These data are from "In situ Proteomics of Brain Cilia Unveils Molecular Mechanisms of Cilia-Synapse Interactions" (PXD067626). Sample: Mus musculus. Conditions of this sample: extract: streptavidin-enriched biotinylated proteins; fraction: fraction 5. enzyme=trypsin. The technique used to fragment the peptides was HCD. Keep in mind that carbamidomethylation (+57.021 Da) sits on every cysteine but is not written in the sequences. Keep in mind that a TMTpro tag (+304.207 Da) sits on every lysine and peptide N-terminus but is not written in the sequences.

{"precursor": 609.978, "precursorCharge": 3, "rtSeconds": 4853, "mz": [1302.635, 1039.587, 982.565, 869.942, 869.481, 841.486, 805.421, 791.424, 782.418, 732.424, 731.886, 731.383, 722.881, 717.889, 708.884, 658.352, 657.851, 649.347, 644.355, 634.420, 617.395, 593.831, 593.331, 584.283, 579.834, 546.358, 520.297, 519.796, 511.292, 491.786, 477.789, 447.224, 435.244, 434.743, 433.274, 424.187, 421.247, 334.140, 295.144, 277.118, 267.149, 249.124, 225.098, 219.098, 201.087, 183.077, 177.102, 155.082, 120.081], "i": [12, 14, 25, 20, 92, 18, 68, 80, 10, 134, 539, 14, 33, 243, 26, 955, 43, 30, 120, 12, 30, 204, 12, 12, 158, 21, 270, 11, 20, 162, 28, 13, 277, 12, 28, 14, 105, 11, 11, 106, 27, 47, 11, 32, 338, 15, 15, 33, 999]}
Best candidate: QLADHLGFEFFEA 99%
PTMs: only the fixed ones; Chemical formula: C80[13C]7H123N17[15N]2O24; Intensity explained: 82%; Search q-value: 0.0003; Species: Mus musculus; Precursor neutral mass: 1826.912 Da; Specificity: one end was not made by the enzyme; Order not fixed by the main ion series: none
Marked peaks: 120.081 = imm. F | 201.087 = y2-H2O | 219.098 = y2 | 249.124 = FE-CO internal | 267.149 = FF-CO internal | 277.118 = FE internal | 295.144 = FF internal | 334.140 = GFE internal | 424.187 = FEF internal | 433.274 = b1 | 435.244 = b5++ | 447.224 = LGFE internal | 491.786 = b6++ | 511.292 = b7-H2O++ | 520.297 = b7++ | 546.358 = b2 | 593.831 = b8++ | 617.395 = b3 | 649.347 = b9-H2O++ | 658.352 = b9++ | 722.881 = b10-H2O++ | 731.886 = b10++ | 732.424 = b4 | 805.421 = b11++ | 841.486 = a5 | 869.481 = b5 | 869.942 = b12++ | 982.565 = b6 | 1039.587 = b7